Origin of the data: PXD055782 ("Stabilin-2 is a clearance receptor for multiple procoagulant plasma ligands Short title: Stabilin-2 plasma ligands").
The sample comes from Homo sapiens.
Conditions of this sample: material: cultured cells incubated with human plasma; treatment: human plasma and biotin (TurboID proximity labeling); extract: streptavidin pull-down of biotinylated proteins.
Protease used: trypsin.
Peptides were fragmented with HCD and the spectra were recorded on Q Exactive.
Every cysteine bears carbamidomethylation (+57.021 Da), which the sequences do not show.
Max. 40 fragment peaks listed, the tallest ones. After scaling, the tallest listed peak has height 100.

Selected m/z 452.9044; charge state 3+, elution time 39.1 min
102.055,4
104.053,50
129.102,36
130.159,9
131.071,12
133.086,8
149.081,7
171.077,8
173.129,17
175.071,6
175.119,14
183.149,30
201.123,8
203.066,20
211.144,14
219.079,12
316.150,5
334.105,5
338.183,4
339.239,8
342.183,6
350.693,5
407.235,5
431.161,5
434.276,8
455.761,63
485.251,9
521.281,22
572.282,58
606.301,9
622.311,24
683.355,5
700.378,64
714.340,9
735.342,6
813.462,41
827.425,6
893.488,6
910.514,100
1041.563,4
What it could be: {"LSDMPLKSFYR": "high, 99%"}
Formula: C62H97N15O17S
Monoisotopic mass: 1355.6908 Da
Mass error: +0.5 ppm
Bond coverage: 10 of 10
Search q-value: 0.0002
Measured neutral mass: 1355.691 Da
Order taken from the database: none
Peak labels:
102.055,4 none
104.053,50 immonium M
129.102,36 none
130.159,9 none
131.071,12 none
133.086,8 none
149.081,7 none
171.077,8 none
173.129,17 a2+
175.071,6 int SD-CO
175.119,14 y1+
183.149,30 int PL-CO
201.123,8 b2+
203.066,20 int SD
211.144,14 int PL
219.079,12 none
316.150,5 b3+
334.105,5 int SDM
338.183,4 y2+
339.239,8 int PLK
342.183,6 y5-NH3++
350.693,5 y5++
407.235,5 y6++
431.161,5 int SDMP
434.276,8 none
455.761,63 y7++
485.251,9 y3+
521.281,22 y8++
572.282,58 y4+
606.301,9 none
622.311,24 y10++
683.355,5 y5-NH3+
700.378,64 y5+
714.340,9 none
735.342,6 none
813.462,41 y6+
827.425,6 none
893.488,6 y7-NH3+
910.514,100 y7+
1041.563,4 y8+